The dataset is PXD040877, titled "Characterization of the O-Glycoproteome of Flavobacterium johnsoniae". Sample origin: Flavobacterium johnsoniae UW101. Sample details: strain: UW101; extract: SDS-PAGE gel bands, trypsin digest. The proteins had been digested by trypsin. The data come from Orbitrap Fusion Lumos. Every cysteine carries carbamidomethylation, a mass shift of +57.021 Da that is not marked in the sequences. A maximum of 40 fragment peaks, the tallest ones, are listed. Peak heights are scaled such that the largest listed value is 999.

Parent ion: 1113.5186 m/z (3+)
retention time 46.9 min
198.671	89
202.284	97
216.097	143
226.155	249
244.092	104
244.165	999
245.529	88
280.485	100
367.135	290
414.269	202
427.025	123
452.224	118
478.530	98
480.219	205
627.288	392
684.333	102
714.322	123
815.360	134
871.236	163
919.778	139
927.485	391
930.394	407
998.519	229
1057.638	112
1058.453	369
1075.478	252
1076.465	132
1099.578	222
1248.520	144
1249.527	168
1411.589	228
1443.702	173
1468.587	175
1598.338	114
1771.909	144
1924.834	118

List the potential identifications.
HGGDIFSTDQW[Trp->Kynurenin]YGVGTGLTNETAGNNDLGIPK
Match probability: 90%

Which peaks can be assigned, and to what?
244.165: y2+, 930.394: b9+, 627.288: b6+, 927.485: y9+, 1058.453: b10+, 367.135: b4+, 226.155: y2-H2O+, 998.519: y10+, 1411.589: b12+, 1099.578: y11+, 480.219: b5+, 414.269: y4+, 1443.702: y14+, 1249.527: b11+ 13C, 1248.520: b11+, 216.097: internal TN, 815.360: b8+, 714.322: b7+, 452.224: a5+, 244.092: internal DQ

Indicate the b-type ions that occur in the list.
b4, b5, b6, b7, b8, b9, b10, b11 and b12.

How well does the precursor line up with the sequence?
The m/z should be 1113.5235 in theory, so the error is -4.4 ppm.

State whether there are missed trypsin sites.
Count: 0.